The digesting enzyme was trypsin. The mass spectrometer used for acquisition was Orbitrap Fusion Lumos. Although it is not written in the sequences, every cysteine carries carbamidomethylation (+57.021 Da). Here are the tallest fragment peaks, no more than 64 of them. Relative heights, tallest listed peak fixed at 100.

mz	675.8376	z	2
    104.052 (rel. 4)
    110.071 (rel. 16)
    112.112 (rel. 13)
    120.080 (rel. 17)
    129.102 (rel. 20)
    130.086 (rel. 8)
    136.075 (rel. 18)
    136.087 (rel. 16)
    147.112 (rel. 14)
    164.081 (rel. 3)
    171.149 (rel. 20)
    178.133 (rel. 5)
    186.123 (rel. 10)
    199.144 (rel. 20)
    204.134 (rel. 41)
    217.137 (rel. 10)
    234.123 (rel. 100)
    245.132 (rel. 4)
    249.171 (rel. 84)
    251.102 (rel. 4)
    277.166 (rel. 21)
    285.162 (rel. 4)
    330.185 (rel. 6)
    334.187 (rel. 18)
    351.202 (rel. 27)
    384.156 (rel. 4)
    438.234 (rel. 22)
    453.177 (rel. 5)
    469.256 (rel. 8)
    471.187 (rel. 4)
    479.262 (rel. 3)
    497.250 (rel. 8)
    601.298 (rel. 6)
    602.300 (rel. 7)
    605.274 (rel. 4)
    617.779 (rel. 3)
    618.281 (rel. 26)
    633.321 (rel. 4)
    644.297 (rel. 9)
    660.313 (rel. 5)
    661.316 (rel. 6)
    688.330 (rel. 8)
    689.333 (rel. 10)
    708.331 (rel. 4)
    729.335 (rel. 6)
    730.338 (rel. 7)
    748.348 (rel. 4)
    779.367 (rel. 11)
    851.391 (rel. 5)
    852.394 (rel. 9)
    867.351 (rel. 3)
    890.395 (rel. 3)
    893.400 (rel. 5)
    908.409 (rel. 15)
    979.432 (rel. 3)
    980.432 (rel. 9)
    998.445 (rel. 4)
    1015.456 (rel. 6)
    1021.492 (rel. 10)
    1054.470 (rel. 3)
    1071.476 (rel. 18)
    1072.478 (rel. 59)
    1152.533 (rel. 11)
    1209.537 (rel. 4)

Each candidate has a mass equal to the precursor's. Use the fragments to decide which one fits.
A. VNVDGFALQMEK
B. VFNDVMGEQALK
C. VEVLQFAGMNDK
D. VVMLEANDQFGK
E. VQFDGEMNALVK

Answer: D

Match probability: 99%
Peaks accounted for:
| m/z | ion |
|---|---|
| 104.052 | imm M |
| 120.080 | imm F |
| 129.102 | y1-H2O |
| 130.086 | y1-NH3 |
| 147.112 | y1 |
| 171.149 | a2 |
| 186.123 | y2-H2O |
| 199.144 | b2 |
| 204.134 | y2 |
| 330.185 | b3 |
| 351.202 | y3 |
| 479.262 | y4 |
| 708.331 | y6 |
| 779.367 | y7 |
| 890.395 | y8-H2O |
| 908.409 | y8 |
| 1021.492 | y9 |
| 1152.533 | y10 |